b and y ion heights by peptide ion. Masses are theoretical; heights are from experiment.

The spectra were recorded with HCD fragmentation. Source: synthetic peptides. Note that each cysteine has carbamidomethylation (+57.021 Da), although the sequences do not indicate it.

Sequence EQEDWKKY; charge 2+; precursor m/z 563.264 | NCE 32
mz=182.081 int=100 = y1
mz=258.108 int=28 = b2
mz=310.176 int=99 = y2
mz=312.679 int=9 = y4 2+
mz=370.192 int=7 = y5 2+
mz=434.714 int=9 = y6 2+
mz=438.271 int=45 = y3
mz=472.727 int=26 = b7 2+
mz=498.743 int=10 = y7 2+
mz=502.178 int=6 = b4
mz=624.350 int=46 = y4
mz=739.377 int=33 = y5
mz=816.352 int=10 = b6
mz=868.420 int=58 = y6
mz=944.447 int=20 = b7

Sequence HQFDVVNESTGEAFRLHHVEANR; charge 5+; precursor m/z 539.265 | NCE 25
mz=266.125 int=7 = b2
mz=314.148 int=4 = b5 2+
mz=363.188 int=9 = y6 2+
mz=363.682 int=6 = b6 2+
mz=413.193 int=3 = b3
mz=420.704 int=2 = b7 2+
mz=431.718 int=3 = y7 2+
mz=485.225 int=4 = b8 2+
mz=489.242 int=4 = y4
mz=512.599 int=12 = y13 3+
mz=528.220 int=32 = b4
mz=546.282 int=28 = y14 3+
mz=575.292 int=64 = y15 3+
mz=588.310 int=6 = y5
mz=607.775 int=3 = b11 2+
mz=618.306 int=34 = y16 3+
mz=627.289 int=100 = b5
mz=639.844 int=5 = y10 2+
mz=656.321 int=85 = y17 3+
mz=656.650 int=91 = b17 3+
mz=675.363 int=5 = y11 2+
mz=689.344 int=5 = y18 3+
mz=702.336 int=3 = b18 3+
mz=725.369 int=3 = y6
mz=726.357 int=24 = b6
mz=739.884 int=3 = y12 2+
mz=768.395 int=12 = y13 2+
mz=818.919 int=9 = y14 2+
mz=840.400 int=6 = b7
mz=862.428 int=17 = y7
mz=969.442 int=1 = b8

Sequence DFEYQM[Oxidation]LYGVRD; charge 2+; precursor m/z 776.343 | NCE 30
mz=263.103 int=84 = b2
mz=290.146 int=54 = y2
mz=389.214 int=10 = y3
mz=392.145 int=71 = b3
mz=446.236 int=100 = y4
mz=499.242 int=6 = y8 2+
mz=555.209 int=10 = b4
mz=580.774 int=12 = y9 2+
mz=609.299 int=73 = y5
mz=683.267 int=5 = b5
mz=722.383 int=54 = y6
mz=830.303 int=10 = b6
mz=869.419 int=59 = y7
mz=943.387 int=6 = b7
mz=997.477 int=46 = y8
mz=1160.541 int=45 = y9
mz=1289.583 int=16 = y10